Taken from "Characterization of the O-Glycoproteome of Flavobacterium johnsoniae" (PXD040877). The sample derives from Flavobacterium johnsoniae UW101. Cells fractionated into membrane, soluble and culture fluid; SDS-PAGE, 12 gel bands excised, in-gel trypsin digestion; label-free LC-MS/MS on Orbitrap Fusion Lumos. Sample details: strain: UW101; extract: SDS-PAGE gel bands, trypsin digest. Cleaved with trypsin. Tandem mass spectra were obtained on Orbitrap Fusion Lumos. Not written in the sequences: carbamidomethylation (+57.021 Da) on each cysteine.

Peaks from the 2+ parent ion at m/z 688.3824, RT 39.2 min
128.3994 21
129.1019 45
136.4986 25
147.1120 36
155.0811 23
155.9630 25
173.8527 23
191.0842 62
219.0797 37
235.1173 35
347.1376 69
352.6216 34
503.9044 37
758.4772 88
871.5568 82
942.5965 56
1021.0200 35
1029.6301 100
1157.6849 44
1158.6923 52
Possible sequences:
1) M[Oxidation]AQSALLNASILK	firm, 99%
PTMs: oxidation on M1 | Monoisotopic mass: 1374.7541 Da | Error: -2.8 ppm | Backbone bonds with an ion: 6 of 12 | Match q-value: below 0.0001 | Precursor neutral mass: 1374.750 Da | Order not shown by the fragments: M1-A2, L7-L12
Fragment assignments: 129.1019 -> y1-H2O; 147.1120 -> y1; 155.0811 -> b2-CH4SO; 191.0842 -> a2; 219.0797 -> b2; 347.1376 -> b3; 758.4772 -> y7; 871.5568 -> y8; 942.5965 -> y9; 1029.6301 -> y10; 1157.6849 -> y11; 1158.6923 -> y11 isotope